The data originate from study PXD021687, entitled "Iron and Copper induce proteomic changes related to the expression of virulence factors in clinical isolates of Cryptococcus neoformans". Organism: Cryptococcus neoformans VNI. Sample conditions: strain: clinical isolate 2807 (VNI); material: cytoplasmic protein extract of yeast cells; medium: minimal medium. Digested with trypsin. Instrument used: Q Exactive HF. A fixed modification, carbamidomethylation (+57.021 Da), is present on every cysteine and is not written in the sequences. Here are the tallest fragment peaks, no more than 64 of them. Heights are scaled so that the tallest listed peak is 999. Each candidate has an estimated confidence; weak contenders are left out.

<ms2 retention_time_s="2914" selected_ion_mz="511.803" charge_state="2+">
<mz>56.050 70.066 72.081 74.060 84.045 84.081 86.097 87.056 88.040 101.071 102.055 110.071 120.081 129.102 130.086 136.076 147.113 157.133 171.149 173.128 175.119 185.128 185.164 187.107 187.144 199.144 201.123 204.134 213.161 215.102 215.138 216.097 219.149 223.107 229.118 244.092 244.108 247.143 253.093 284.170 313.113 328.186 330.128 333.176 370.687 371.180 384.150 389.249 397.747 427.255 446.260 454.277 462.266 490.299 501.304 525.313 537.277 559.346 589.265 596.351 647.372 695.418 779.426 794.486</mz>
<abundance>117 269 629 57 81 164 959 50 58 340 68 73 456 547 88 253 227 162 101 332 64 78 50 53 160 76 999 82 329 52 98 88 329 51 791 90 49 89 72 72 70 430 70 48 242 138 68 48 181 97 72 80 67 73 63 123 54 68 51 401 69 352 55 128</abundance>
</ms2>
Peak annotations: 72.081 [imm. V], 84.081 [imm. K-NH3], 86.097 [imm. L/I], 88.040 [a1], 110.071 [imm. H], 129.102 [y1-H2O], 130.086 [y1-NH3], 147.113 [y1], 171.149 [internal VV-CO], 185.164 [internal IV-CO], 199.144 [internal VV], 201.123 [a2], 213.161 [internal IV], 229.118 [b2], 284.170 [y2], 328.186 [b3], 397.747 [y8++], 427.255 [b4], 454.277 [y4], 525.313 [y5], 596.351 [y6], 695.418 [y7], 794.486 [y8]
Peptide: DIVVAAGLHK
P(correct): 0.99
Modifications: none
Theoretical neutral mass: 1021.5920 Da
Share of listed intensity explained: 59%
Backbone bonds with an ion: 7 of 9
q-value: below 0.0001
Taxon: Cryptococcus neoformans
Precursor neutral mass: 1021.591 Da
Residues the ladder does not order: D1-I2, G7-L8